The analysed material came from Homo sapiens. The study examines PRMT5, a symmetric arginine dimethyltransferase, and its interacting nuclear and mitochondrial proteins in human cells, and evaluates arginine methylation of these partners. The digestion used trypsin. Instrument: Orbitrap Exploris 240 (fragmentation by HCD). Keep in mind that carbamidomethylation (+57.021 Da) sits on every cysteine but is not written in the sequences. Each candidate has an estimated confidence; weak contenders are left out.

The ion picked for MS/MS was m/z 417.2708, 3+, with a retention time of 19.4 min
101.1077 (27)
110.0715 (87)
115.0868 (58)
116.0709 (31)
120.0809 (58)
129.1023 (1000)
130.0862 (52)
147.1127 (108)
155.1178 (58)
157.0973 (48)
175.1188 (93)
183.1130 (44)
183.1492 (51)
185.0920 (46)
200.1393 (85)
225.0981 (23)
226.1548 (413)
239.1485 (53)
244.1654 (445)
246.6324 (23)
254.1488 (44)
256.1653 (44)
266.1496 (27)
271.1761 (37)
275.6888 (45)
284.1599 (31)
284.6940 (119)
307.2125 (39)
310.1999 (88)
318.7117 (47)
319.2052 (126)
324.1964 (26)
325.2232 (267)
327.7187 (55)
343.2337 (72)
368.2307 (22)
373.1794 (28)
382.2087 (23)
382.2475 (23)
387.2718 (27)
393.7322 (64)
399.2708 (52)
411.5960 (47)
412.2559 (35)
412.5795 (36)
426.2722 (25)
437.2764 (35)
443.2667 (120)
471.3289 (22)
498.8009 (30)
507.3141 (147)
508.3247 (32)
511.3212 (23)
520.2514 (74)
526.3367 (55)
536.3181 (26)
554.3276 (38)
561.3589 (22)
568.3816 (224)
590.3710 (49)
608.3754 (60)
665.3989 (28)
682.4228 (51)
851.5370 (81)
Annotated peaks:
a1: 101.11
y1-H2O: 129.10
y1-NH3: 130.09
y1: 147.11
b2-NH3: 183.11
b2: 200.14
y2-H2O: 226.15
y2: 244.17
b3-NH3: 254.15
internal-PSV-H2O: 266.15
b3: 271.18
internal-PSV: 284.16
y5++: 284.69
y3-H2O: 325.22
y3: 343.23
internal-AAKP: 368.23
b4-NH3: 382.25
b4: 399.27
prec-NH3+++: 411.60
internal-KPSV: 412.26
y8++: 426.27
y4: 471.33
y11++: 561.36
y5: 568.38
internal-PSVPKV: 608.38
b7-NH3: 665.40
b7: 682.42
y8: 851.54
ID: KAAKPSVPKVPK, 0.99
Theoretical neutral mass: 1248.7918 Da
Bonds covered: 9 of 11
Source protein: Histone H1.10 (H1-10, Q92522)
Residues: 199-210
Organism: Homo sapiens
Neutral mass: 1248.791 Da